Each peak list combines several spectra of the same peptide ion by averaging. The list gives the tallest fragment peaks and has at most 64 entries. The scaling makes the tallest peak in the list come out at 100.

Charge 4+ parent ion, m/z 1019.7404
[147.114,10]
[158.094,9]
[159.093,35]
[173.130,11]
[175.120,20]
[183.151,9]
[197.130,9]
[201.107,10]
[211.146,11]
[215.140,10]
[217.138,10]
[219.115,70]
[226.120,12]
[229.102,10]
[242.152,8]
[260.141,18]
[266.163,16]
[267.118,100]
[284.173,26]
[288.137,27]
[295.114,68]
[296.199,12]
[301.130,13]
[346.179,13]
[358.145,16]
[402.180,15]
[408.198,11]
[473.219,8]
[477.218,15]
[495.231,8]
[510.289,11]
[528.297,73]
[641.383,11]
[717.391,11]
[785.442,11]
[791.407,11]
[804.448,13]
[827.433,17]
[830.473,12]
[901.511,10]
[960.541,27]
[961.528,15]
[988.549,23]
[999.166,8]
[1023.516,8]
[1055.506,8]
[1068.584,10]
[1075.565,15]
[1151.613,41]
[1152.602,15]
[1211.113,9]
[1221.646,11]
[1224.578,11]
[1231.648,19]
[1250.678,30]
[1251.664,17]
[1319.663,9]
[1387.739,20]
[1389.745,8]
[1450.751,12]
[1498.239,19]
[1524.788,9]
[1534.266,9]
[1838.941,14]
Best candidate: YMLSLTWN(deam)APMEAFTEKDQFFHGVGVDGVYLPFHK
Reliability: very likely, 85%
Mods: deamidation on N8; Molecular formula: C192H271N43O52S2; Share of listed intensity explained: 64%; Protein: NADPH:quinone oxidoreductase MdaB (mdaB, P0AEY5); Taxon: Escherichia coli; Order taken from the database: Y1-M2, L5-A9, P10-E12, A13-H22, G23-V24, G25-V26, G28-V29, P32-F33
Annotation: {"147.114": "y1", "159.093": "Imm-W", "183.151": "int(LP-CO)", "197.130": "int(LT-H2O)", "201.107": "int(PM-CO)", "211.146": "int(LP)", "215.140": "int(LT)", "219.115": "int(AF)", "229.102": "int(PM)", "260.141": "int(TW-CO)", "266.163": "y2-H2O", "267.118": "a2", "284.173": "y2", "288.137": "int(TW)", "295.114": "b2", "358.145": "int(PME)", "408.198": "b3", "477.218": "b4-H2O", "495.231": "b4", "510.289": "y4-H2O", "528.297": "y4", "641.383": "y5", "804.448": "y6", "827.433": "y15-H2O 2+", "960.541": "y8", "961.528": "y8 13C", "999.166": "y26 3+", "1075.565": "y9", "1231.648": "y11", "1319.663": "y23 2+", "1387.739": "y13", "1498.239": "y26 2+"}

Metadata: Organism(s): Escherichia coli. Fragmentation mode: HCD.